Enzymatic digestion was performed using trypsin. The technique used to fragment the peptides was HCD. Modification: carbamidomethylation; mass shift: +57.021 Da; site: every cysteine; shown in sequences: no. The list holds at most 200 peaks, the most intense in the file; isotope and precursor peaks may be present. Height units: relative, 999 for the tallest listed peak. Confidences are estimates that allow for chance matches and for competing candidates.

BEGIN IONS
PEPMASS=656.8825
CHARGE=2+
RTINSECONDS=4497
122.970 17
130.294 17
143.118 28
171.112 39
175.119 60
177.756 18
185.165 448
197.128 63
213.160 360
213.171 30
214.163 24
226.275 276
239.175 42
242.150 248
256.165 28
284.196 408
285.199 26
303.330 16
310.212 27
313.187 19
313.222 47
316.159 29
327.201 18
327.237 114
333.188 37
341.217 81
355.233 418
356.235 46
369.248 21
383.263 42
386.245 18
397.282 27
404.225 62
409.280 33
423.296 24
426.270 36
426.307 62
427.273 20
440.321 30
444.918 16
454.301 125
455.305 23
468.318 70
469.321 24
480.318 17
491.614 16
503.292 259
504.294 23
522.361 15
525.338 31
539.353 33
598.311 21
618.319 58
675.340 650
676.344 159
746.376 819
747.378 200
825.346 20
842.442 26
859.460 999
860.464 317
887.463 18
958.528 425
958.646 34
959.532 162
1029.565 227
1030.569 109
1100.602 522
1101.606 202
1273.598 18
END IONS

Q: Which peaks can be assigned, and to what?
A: 175.119 = y_1+, 333.188 = y_3+, 404.225 = y_4+, 503.292 = y_5+, 618.319 = y_6+, 675.340 = y_7+, 746.376 = y_8+, 859.460 = y_9+, 958.528 = y_10+, 1029.565 = y_11+, 1100.602 = y_12+, 213.160 = b_2+, 284.196 = b_3+, 355.233 = b_4+, 454.301 = b_5+, 316.159 = y_3-NH3+, 842.442 = y_9-NH3+, 185.165 = a_2+, 327.237 = a_4+, 426.307 = a_5+, 143.118 = internal VA-CO, 171.112 = internal VA, 242.150 = internal VAA, 341.217 = internal VAAV, 214.163 = b_2+ isotope, 285.199 = b_3+ isotope, 356.235 = b_4+ isotope, 455.305 = b_5+ isotope, 504.294 = y_5+ isotope, 676.344 = y_7+ isotope, 747.378 = y_8+ isotope, 860.464 = y_9+ isotope, 959.532 = y_10+ isotope, 1030.569 = y_11+ isotope, 1101.606 = y_12+ isotope

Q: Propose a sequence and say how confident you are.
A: LVAAVLAGDVAGTR (confidence 99%)

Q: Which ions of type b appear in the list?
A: b2, b3, b4 and b5.

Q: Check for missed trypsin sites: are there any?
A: Missed sites: 0.